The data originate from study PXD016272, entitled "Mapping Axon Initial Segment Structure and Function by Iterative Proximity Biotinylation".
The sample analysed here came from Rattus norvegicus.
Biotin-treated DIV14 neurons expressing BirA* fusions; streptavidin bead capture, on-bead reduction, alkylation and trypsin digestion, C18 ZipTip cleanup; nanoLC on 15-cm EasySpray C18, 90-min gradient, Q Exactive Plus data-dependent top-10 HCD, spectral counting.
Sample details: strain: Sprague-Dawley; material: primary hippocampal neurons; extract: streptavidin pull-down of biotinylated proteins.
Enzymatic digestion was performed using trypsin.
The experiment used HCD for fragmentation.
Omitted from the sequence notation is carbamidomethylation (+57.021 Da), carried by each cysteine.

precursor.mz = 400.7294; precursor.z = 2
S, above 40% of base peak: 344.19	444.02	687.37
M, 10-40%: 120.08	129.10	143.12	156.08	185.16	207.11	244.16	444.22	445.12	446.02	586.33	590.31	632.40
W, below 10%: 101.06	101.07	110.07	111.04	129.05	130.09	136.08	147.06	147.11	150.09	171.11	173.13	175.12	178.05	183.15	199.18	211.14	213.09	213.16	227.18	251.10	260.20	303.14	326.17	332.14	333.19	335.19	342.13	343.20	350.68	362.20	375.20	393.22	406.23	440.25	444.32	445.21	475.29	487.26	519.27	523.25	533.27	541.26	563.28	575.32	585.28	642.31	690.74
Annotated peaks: 344.19 y6 2+, 687.37 y6, 590.31 y5, 129.10 y1-H2O, 475.29 y4, 147.11 y1, 362.20 y3, 211.14 b2, 130.09 y1-NH3, 183.15 a2, 541.26 int(PDISQ), 101.07 imm Q, 326.17 b3
Peptide matches:
#1 IPDISQK (60%)
Neutral mass: 799.444 Da